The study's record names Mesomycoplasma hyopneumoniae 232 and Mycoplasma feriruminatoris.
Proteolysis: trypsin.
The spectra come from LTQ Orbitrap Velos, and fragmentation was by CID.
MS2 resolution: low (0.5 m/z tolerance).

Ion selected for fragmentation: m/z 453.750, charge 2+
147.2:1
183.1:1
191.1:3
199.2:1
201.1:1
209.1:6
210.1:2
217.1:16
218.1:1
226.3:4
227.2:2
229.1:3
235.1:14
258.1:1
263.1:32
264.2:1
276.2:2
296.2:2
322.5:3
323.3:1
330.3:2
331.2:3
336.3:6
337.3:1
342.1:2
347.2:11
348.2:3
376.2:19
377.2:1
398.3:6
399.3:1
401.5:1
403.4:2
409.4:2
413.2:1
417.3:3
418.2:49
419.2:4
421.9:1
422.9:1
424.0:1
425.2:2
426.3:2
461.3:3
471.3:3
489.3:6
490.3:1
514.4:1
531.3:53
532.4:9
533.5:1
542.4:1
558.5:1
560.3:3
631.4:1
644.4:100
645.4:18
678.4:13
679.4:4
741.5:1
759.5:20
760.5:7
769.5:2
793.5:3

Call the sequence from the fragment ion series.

The precursor ion (m/z 453.750, charge 2+) has a neutral mass of 905.485 Da.

y series, C-terminal end first, starting from the mass of water plus a proton (19.018):
y? 347.2: +328.2 = a gap of unknown composition
y? 418.2: +71.0 = A
y? 531.3: +113.1 = L/I
y? 644.4: +113.1 = L/I
y? 759.5: +115.1 = D
Interval from the last y ion to the full peptide (MH+): 147.0 = F

The b ions, taken from the N-terminus, build up from a proton (1.007):
b2 263.1: +262.1 = maybe D + F, or D + M(+15.99), or M + M, or V + Y; order not shown
b3 376.2: +113.1 = L/I
b4 489.3: +113.1 = L/I
b5 560.3: +71.0 = A
Last b -> MH+ - H2O (whole peptide): 328.2 = a gap of unknown composition

These steps get as far as FDLLA[328.2], leaving the gaps open. L = Leu or Ile.

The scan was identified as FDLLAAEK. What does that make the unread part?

Gap 328.2 -> AEK (328.175)
Total: 905.486 Da calculated, 905.485 Da from the precursor.

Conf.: very high
Ions assigned:
235.1,a2
263.1,b2
347.2,y3
376.2,b3
377.2,b3 isotope
418.2,y4
419.2,y4 isotope
461.3,a4
471.3,b4-H2O
489.3,b4
490.3,b4 isotope
531.3,y5
532.4,y5 isotope
560.3,b5
644.4,y6
645.4,y6 isotope
759.5,y7